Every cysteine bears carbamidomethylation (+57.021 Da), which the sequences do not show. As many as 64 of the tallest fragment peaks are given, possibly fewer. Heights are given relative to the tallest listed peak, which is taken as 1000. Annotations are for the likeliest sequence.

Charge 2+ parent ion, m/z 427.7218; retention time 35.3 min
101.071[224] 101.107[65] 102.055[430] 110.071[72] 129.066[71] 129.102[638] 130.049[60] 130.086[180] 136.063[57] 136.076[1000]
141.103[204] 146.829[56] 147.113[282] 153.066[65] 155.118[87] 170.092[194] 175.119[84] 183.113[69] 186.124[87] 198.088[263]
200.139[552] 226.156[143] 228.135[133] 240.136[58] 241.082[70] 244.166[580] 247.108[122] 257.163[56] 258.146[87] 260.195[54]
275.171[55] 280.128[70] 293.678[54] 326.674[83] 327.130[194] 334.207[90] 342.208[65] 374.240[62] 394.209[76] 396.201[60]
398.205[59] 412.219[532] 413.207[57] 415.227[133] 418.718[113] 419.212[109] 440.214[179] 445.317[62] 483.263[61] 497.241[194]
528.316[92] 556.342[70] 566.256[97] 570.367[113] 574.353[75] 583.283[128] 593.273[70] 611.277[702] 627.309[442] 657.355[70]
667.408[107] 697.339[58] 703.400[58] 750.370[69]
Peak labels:
y1: 147.113
y2: 244.166
b1: 130.049
b2: 258.146
b5: 611.277
y1-H2O: 129.102
y1-NH3: 130.086
y2-H2O: 226.156
b2-H2O: 240.136
b4-NH3++: 247.108
b5-H2O: 593.273
a1: 102.055
a5: 583.283
p-H2O++: 418.718
p-NH3++: 419.212
imm. K: 101.107
imm. H: 110.071
Shortlist: {"[+27.9949]-TKHDTPK": 0.40, "TK[+27.9949]HDTPK": 0.15}
Too few site-determining ions to place the modification firmly.
Precursor neutral mass: 853.429 Da

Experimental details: Organism: Saccharomyces cerevisiae. Sample details: material: mitochondria. Enzymatic digestion was performed using trypsin. The instrument used was Orbitrap Exploris 480.